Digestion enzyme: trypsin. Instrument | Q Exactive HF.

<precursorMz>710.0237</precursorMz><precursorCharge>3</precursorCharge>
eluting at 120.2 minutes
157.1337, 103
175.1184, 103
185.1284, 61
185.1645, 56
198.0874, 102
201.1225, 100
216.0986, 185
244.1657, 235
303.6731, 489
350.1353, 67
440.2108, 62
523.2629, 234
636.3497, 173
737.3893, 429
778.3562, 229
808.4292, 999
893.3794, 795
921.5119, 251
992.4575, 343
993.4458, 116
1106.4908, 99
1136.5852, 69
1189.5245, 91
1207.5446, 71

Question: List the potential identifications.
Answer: DIRDMFDVNTLATINFSR
Posterior probability: 99%
Lower-ranked matches: -

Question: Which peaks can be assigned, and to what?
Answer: 808.4292 is y7 | 893.3794 is b7 | 737.3893 is y6 | 992.4575 is b8 | 921.5119 is y8 | 523.2629 is y4 | 778.3562 is b6 | 216.0986 is internal NT | 636.3497 is y5 | 157.1337 is internal LA-CO | 175.1184 is y1 | 198.0874 is internal NT-H2O | 201.1225 is a2 | 1106.4908 is b9 | 1189.5245 is b10-H2O | 1207.5446 is b10 | 1136.5852 is y10 | 185.1284 is internal LA

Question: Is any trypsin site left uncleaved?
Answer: 1 skipped, after R3.

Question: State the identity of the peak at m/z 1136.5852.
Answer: m/z 1136.5852: y10, the last 10 residues (NTLATINFSR), charge 1+.

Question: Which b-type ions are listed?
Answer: b6, b7, b8, b9 and b10.

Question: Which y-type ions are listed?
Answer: y1, y4, y5, y6, y7, y8 and y10.